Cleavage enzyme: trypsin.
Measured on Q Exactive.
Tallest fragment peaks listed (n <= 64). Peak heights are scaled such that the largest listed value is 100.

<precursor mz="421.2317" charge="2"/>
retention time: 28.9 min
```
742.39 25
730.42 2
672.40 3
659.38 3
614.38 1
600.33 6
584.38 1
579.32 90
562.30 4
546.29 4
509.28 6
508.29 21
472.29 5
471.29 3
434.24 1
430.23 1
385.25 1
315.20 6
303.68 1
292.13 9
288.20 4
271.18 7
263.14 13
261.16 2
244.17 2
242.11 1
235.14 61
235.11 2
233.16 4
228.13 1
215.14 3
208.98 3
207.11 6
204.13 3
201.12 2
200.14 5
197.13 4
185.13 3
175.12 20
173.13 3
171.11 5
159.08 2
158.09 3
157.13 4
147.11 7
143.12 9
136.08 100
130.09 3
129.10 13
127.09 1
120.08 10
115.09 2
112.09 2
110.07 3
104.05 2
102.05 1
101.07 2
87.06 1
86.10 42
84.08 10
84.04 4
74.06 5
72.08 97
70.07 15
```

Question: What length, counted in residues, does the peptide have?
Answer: It has 7 residues.

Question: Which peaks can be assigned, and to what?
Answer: 175.12 y1, 288.20 y2, 508.29 y4, 579.32 y5, 742.39 y6, 263.14 b2, 158.09 y1-17, 271.18 y2-17, 434.24 y3-17, 562.30 y5-17, 235.14 a2, 207.11 int YA-28, 235.11 int YA, 292.13 int YAG, 72.08 immonium V, 86.10 immonium L/I, 112.09 immonium R-17, 136.08 immonium Y

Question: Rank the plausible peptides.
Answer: VYAGYLR, 0.98

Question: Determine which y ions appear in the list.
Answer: y1, y2, y4, y5 and y6.

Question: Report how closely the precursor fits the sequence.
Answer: Error -0.6 ppm vs. calculated m/z 421.2320.

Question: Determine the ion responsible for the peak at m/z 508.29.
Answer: m/z 508.29 is assigned as y4, that is, the last 4 residues (GYLR), charge 1+.